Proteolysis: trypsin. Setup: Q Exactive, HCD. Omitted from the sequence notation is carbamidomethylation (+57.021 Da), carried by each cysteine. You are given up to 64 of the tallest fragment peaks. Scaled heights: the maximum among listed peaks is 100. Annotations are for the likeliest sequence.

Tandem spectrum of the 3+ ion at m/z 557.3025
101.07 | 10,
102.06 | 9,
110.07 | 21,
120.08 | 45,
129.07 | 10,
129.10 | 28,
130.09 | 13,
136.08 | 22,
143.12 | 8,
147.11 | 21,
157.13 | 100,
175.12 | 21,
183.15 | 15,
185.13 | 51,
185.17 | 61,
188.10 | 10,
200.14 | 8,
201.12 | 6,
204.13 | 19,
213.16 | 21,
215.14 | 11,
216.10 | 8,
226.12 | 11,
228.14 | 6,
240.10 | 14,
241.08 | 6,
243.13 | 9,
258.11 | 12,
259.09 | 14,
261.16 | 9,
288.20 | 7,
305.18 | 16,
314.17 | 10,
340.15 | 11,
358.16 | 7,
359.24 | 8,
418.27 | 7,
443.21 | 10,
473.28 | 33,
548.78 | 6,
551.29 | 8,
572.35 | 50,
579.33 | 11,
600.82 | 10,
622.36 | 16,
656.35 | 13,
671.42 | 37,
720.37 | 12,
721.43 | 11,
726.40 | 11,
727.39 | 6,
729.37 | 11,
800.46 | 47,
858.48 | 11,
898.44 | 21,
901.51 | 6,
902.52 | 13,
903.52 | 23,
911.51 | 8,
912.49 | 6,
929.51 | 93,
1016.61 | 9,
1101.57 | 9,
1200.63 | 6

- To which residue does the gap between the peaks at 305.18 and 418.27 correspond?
  Observed 113.09, residue mass 113.08, matched to leucine or isoleucine (L/I).

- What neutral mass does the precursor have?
  Neutral mass: 1668.886 Da; formula: (m/z − 1.00728) × 3.

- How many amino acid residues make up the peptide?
  Length: 15 residues.

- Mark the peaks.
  {"Q immonium": 101.07, "E immonium": 102.06, "H immonium": 110.07, "F immonium": 120.08, "y1-H2O": 129.10, "y1-NH3": 130.09, "y1": 147.11, "a2": 185.17, "y4-NH3^2+": 201.12, "y2": 204.13, "b2": 213.16, "y3": 305.18, "y4": 418.27, "y10^2+": 551.29, "y11^2+": 600.82, "y6": 622.36, "y13-H2O^2+": 720.37, "y7": 721.43, "y13^2+": 729.37, "y8": 858.48, "y10": 1101.57, "y11": 1200.63}

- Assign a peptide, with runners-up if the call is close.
  1) VLEQVDQHVGFLTGK, probability 0.99
Probable co-eluting peptide: AIEEVVNALR (2+), giving y1 175.12, b2 185.13, y2 288.20, b3 314.17, y3 359.24, b4 443.21, y4 473.28, y5 572.35, y6 671.42, y7 800.46, y8 929.51